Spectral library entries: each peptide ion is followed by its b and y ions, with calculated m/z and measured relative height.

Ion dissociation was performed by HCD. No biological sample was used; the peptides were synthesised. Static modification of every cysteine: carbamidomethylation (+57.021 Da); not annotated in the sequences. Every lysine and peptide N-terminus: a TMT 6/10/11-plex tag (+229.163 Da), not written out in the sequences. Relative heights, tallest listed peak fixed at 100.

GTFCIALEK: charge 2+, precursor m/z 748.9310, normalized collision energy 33
376.276 : 100 [y1]
689.440 : 78 [y4]
695.338 : 66 [b4]
879.460 : 63 [b6]
808.422 : 52 [b5]
505.318 : 46 [y2]
618.402 : 41 [y3]
388.239 : 35 [b2]
535.308 : 33 [b3]
1121.586 : 31 [b8]
287.192 : 27 [b1]
992.544 : 27 [b7]
802.524 : 26 [y5]
962.554 : 26 [y6]
1109.623 : 15 [y7]
1210.670 : 9 [y8]

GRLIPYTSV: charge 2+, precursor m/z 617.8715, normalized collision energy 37
205.118 : 100 [y2]
465.292 : 94 [b6++]
515.816 : 84 [b7++]
559.332 : 72 [b8++]
383.760 : 67 [b5++]
335.234 : 62 [b4++]
669.461 : 48 [b4]
566.282 : 42 [y5]
443.293 : 25 [b2]
306.166 : 23 [y3]
118.086 : 22 [y1]
556.377 : 22 [b3]
929.577 : 22 [b6]
1030.625 : 9 [b7]
679.366 : 5 [y6]
469.229 : 3 [y4]
766.514 : 3 [b5]
1117.657 : 3 [b8]
287.192 : 2 [b1]

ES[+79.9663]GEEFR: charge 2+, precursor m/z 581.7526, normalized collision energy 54
175.119 : 100 [y1]
322.187 : 70 [y2]
359.213 : 31 [b1]
451.230 : 10 [y3]
637.294 : 3 [y5]
580.273 : 1 [y4]
712.275 : 1 [b4]

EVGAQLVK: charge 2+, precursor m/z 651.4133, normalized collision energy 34
376.276 : 100 [y1]
359.213 : 98 [b1]
844.545 : 60 [y6]
458.281 : 58 [b2]
714.398 : 54 [b5]
943.614 : 48 [y7]
827.482 : 47 [b6]
475.344 : 46 [y2]
926.551 : 38 [b7]
588.428 : 36 [y3]
586.340 : 35 [b4]
515.303 : 26 [b3]
716.487 : 24 [y4]
787.524 : 17 [y5]
472.311 : 2 [y7++]

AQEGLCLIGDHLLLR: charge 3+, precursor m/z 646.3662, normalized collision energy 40
615.330 : 100 [b4]
651.430 : 67 [y5]
728.414 : 65 [b5]
823.478 : 47 [y7]
888.445 : 39 [b6]
429.266 : 29 [b2]
175.119 : 27 [y1]
558.308 : 26 [b3]
936.562 : 24 [y8]
514.371 : 19 [y4]
401.287 : 17 [y3]
301.207 : 16 [b1]
326.219 : 9 [y5++]
288.203 : 8 [y2]
1001.529 : 8 [b7]
1049.647 : 8 [y9]
766.457 : 7 [y6]
412.243 : 6 [y7++]
468.785 : 4 [y8++]
1209.677 : 4 [y10]
383.732 : 2 [y6++]
1286.661 : 2 [b10]
712.364 : 1 [b11++]

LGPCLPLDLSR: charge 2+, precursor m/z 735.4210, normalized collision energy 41
343.254 : 100 [b1]
375.235 : 65 [y3]
175.119 : 28 [y1]
657.359 : 25 [b4]
1127.588 : 25 [y10]
770.443 : 24 [b5]
400.276 : 17 [b2]
700.399 : 16 [y6]
1095.607 : 15 [b8]
1070.566 : 9 [y9]
262.151 : 6 [y2]
813.483 : 5 [y7]
490.262 : 3 [y4]
973.514 : 3 [y8]
497.328 : 2 [b3]
980.580 : 2 [b7]
603.346 : 1 [y5]

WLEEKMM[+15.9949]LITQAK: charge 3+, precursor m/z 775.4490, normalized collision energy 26
824.964 : 100 [b9++]
676.419 : 89 [y4]
768.422 : 67 [b8++]
376.276 : 44 [y1]
447.313 : 44 [y2]
416.250 : 33 [b1]
638.362 : 33 [b6++]
711.880 : 33 [b7++]
789.503 : 33 [y5]
572.842 : 22 [b5++]
575.371 : 22 [y3]
658.376 : 22 [b3]
833.985 : 22 [y10++]
875.488 : 22 [b10++]
955.049 : 22 [y12++]
787.419 : 11 [b4]
898.507 : 11 [y11++]
902.587 : 11 [y6]
975.036 : 11 [b12++]

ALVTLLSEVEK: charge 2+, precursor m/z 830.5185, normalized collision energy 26
513.360 : 100 [b3]
820.461 : 93 [y5]
840.576 : 93 [b6]
1147.677 : 79 [y8]
933.545 : 73 [y6]
376.276 : 72 [y1]
727.492 : 65 [b5]
414.291 : 59 [b2]
604.387 : 52 [y3]
505.318 : 44 [y2]
614.407 : 41 [b4]
301.207 : 40 [b1]
1284.761 : 35 [b10]
1246.746 : 32 [y9]
733.429 : 29 [y4]
1046.630 : 29 [y7]
1155.719 : 28 [b9]
1056.650 : 27 [b8]
1359.830 : 23 [y10]
927.608 : 20 [b7]

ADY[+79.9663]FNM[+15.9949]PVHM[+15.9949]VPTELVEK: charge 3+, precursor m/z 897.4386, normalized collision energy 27
1044.614 : 100 [y7]
823.851 : 97 [b11++]
774.317 : 48 [b10++]
700.799 : 40 [b9++]
714.392 : 33 [y10++]
812.453 : 23 [y12++]
376.276 : 18 [y1]
1067.411 : 15 [b6]
1143.682 : 15 [y8]
505.318 : 14 [y2]
604.387 : 11 [y3]
416.234 : 10 [b2]
717.471 : 10 [y4]
920.375 : 10 [b5]
1290.718 : 9 [y9]
1263.532 : 8 [b8]
301.207 : 6 [b1]
987.422 : 6 [b14++]
522.811 : 4 [y7++]
846.513 : 4 [y5]
947.561 : 4 [y6]
1043.964 : 4 [b15++]
1138.041 : 4 [y16++]
1427.777 : 4 [y10]
806.332 : 3 [b4]
885.970 : 3 [y13++]
1093.499 : 3 [b16++]
1158.020 : 3 [b17++]
645.862 : 2 [y9++]

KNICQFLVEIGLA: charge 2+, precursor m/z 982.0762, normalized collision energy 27
795.958 : 100 [b9++]
881.010 : 66 [b11++]
852.500 : 53 [b10++]
731.436 : 39 [b8++]
937.552 : 27 [b12++]
681.902 : 22 [b7++]
625.360 : 8 [b6++]
1461.865 : 3 [b8]
373.245 : 2 [y4]
502.287 : 2 [y5]
1362.797 : 2 [b7]
1590.908 : 2 [b9]
203.139 : 1 [y2]
814.555 : 1 [b3]
1102.644 : 1 [b5]
1249.713 : 1 [b6]